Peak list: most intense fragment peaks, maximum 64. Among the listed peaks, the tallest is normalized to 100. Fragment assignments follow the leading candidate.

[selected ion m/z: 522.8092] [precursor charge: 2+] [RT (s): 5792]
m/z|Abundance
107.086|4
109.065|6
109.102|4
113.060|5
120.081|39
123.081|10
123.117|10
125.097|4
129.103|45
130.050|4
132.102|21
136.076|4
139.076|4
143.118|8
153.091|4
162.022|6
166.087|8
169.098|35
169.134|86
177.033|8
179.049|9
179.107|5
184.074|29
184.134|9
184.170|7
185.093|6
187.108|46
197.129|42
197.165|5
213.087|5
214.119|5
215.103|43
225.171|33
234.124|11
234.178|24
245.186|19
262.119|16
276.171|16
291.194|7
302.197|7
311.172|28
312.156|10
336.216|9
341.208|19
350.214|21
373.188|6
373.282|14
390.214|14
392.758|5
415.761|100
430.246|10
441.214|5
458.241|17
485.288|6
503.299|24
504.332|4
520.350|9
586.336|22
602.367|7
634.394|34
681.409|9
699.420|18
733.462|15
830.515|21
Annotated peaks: y1 +L = 132.102; y2 +L = 245.186; y3 +K = 373.282; y4 +F = 520.350; y5 +N = 634.394; y6 +V = 733.462; y7 +P = 830.515; y7^2 = 415.761; b2 +VD = 215.103; b3 +P = 312.156; a2 = 187.108; internal-PVN = 311.172; internal-NFK = 390.214; internal-PVNF = 458.241; internal-NFKL = 503.299; internal-PVNFK = 586.336; internal-PVNFKL = 699.420; immonium F = 120.081
Best candidate: VDPVNFKLL
ID confidence: very strong
Other candidates: none in contention
Chemical formula: C50H81N11O13
Error: +2.2 ppm
Explained intensity: 45%
Neutral mass: 1043.604 Da
Order taken from the database: V1-D2

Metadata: The origin of the sample is Mus musculus. Undigested sample; no protease applied. Method used for fragmentation: HCD.